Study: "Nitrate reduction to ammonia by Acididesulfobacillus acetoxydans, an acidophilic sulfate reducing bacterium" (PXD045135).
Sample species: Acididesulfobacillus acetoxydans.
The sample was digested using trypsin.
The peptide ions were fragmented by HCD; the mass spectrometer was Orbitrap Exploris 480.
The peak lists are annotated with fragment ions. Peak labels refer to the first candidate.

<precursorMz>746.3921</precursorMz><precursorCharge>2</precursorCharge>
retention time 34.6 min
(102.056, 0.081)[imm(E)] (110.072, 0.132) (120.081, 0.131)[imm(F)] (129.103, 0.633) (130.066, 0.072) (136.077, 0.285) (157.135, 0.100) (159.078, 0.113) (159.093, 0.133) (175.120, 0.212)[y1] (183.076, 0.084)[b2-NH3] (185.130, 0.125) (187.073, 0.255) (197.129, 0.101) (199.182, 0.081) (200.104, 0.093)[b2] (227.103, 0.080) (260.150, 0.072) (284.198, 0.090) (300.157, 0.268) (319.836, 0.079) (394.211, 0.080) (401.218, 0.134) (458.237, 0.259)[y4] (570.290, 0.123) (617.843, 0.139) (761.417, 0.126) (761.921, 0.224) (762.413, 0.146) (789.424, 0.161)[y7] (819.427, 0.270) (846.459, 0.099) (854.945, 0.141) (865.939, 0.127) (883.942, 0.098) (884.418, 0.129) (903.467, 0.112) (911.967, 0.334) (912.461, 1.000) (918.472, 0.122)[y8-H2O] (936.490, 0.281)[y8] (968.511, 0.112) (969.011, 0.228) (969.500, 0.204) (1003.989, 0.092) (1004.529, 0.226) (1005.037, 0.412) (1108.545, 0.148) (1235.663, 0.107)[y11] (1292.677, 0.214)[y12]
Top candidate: AQGGEIFFALPGER, 90%
Mods: none | Theoretical neutral mass: 1490.7518 Da | Mass error: +12.0 ppm | Share of listed intensity explained: 19% | Backbone bonds with an ion: 6 of 13 | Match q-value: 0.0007 | Taxon: Acididesulfobacillus acetoxydans